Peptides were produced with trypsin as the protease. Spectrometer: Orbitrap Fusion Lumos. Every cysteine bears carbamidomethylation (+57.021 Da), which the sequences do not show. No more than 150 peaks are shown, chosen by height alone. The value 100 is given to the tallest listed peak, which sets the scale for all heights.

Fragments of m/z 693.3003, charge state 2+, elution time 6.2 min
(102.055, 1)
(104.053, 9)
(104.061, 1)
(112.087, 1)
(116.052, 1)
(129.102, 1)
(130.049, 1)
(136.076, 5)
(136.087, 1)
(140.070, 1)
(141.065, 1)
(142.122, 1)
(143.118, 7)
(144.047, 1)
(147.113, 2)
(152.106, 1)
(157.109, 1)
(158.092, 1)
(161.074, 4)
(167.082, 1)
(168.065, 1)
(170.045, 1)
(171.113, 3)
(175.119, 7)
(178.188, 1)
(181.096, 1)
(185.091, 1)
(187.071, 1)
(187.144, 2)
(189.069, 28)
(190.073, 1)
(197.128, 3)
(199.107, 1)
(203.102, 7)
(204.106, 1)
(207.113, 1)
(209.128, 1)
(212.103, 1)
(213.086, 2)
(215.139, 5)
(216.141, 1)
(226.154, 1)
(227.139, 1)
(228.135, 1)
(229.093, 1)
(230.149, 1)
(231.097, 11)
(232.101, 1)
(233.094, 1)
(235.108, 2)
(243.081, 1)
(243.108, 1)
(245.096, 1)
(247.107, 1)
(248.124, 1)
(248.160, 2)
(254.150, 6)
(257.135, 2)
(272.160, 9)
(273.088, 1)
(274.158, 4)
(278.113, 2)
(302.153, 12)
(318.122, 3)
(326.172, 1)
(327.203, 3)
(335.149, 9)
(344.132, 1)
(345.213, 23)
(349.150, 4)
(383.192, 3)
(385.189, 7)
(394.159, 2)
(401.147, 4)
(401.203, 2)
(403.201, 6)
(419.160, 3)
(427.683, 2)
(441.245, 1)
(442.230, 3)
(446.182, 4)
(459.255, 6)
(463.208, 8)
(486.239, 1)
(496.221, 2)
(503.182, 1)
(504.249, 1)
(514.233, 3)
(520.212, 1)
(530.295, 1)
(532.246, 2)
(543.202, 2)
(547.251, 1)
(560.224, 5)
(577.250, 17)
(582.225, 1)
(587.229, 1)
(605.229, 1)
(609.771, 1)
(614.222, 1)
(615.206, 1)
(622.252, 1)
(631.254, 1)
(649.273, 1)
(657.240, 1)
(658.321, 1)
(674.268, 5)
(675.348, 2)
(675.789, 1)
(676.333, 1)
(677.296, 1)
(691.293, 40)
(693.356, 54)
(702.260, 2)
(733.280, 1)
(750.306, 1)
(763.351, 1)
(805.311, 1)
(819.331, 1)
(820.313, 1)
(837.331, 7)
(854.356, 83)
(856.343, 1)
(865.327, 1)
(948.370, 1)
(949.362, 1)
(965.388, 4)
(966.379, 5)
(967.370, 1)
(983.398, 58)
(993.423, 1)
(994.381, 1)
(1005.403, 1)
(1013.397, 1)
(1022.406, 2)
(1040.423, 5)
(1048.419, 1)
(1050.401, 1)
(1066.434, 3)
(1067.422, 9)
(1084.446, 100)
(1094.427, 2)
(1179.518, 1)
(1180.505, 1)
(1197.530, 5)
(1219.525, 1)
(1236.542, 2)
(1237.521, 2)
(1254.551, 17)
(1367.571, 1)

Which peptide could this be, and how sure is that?
MGITEYNNQCR
Conf.: 99%

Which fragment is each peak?
* 102.06 = Imm-E
* 104.05 = Imm-M
* 112.09 = Imm-R-NH3
* 136.08 = Imm-Y
* 143.12 = internal GI-CO
* 157.11 = y1-H2O+
* 158.09 = y1-NH3+
* 161.07 = a2+
* 171.11 = internal GI
* 175.12 = y1+
* 187.14 = internal IT-CO
* 189.07 = b2+
* 190.07 = b2+ iso1
* 197.13 = internal IT-H2O
* 203.10 = internal TE-CO
* 204.11 = internal TE-CO iso1
* 213.09 = internal TE-H2O
* 215.14 = internal IT
* 216.14 = internal IT iso1
* 229.09 = internal NN
* 231.10 = internal TE
* 232.10 = internal TE iso1
* 243.11 = internal NQ
* 254.15 = internal GIT-H2O
* 272.16 = internal GIT
* 274.16 = a3+
* 278.11 = internal YN
* 302.15 = b3+
* 318.12 = y2-NH3+
* 335.15 = y2+
* 385.19 = b4-H2O+
* 394.16 = internal TEY
* 401.20 = internal GITE
* 403.20 = b4+
* 427.68 = y6++
* 446.18 = y3-NH3+
* 463.21 = y3+
* 504.25 = a5+
* 514.23 = b5-H2O+
* 520.21 = internal YNNQ
* 532.25 = b5+
* 560.22 = y4-NH3+
* 577.25 = y4+
* 674.27 = y5-NH3+
* 677.30 = b6-H2O+
* 691.29 = y5+
* 837.33 = y6-NH3+
* 854.36 = y6+
* 965.39 = y7-H2O+
* 966.38 = y7-NH3+
* 983.40 = y7+
* 1066.43 = y8-H2O+
* 1067.42 = y8-NH3+
* 1084.45 = y8+
* 1179.52 = y9-H2O+
* 1180.51 = y9-NH3+
* 1197.53 = y9+
* 1236.54 = y10-H2O+
* 1237.52 = y10-NH3+
* 1254.55 = y10+

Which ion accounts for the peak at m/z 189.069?
m/z 189.069 is b2+: the first 2 residues (MG), charge 1+.

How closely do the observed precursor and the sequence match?
We calculate m/z 693.3005, so the error is -0.2 ppm.

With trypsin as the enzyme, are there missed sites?
No, none.

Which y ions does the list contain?
y1, y2, y3, y4, y5, y6, y7, y8, y9 and y10.